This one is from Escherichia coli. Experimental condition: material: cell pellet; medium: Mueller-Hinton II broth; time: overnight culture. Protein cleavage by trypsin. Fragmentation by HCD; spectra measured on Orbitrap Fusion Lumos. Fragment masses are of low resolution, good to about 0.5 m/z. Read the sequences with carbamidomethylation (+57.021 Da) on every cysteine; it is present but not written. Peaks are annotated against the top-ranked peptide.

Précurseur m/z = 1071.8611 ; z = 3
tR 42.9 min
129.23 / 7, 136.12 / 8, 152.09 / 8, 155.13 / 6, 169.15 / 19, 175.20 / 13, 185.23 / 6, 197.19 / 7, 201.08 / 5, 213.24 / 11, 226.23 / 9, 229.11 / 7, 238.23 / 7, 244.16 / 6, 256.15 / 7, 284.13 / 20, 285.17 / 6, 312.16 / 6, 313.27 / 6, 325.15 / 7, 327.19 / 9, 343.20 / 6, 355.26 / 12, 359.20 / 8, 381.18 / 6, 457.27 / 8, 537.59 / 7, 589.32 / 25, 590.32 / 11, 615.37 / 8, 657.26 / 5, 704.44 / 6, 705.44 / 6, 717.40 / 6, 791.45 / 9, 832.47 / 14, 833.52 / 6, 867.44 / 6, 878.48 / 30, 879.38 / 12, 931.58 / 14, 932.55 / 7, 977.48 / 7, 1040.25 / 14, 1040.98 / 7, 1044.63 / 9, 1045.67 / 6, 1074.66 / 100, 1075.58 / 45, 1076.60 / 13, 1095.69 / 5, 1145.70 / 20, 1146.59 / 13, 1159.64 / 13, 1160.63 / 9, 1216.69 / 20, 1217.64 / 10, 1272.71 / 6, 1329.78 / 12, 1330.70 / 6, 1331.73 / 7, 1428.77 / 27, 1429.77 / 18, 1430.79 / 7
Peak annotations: 175.20 y1 +R | 704.44 y6 | 791.45 y7 +S | 878.48 y8 +S | 977.48 y9 +V | 1074.66 y10 +P | 1145.70 y11 +A | 1216.69 y12 +A | 1331.73 y13 +D | 1428.77 y14 +P | 717.40 b7 | 832.47 b8 +D | 931.58 b9 +V | 1044.63 b10 +I | 1159.64 b11 +D | 1272.71 b12 +L | 1329.78 b13 +G | 229.11 y2-NH3 | 589.32 y5 or b5 | 833.52 b8 isotope | 879.38 y8 isotope | 932.55 b9 isotope | 1045.67 b10 isotope | 1075.58 y10 isotope | 1146.59 y11 isotope | 1160.63 b11 isotope | 1217.64 y12 isotope | 1330.70 b13 isotope | 1429.77 y14 isotope
Putative peptide: KLM(+15.99)AEGADVIDLGPASSNPDAAPVSSDTEIAR
Match confidence: near certain
Monoisotopic mass: 3212.5507 Da
Precursor mass error: +3.3 ppm
Explained intensity: 63%
Bonds covered: 17 of 31
Precursor neutral mass: 3212.561 Da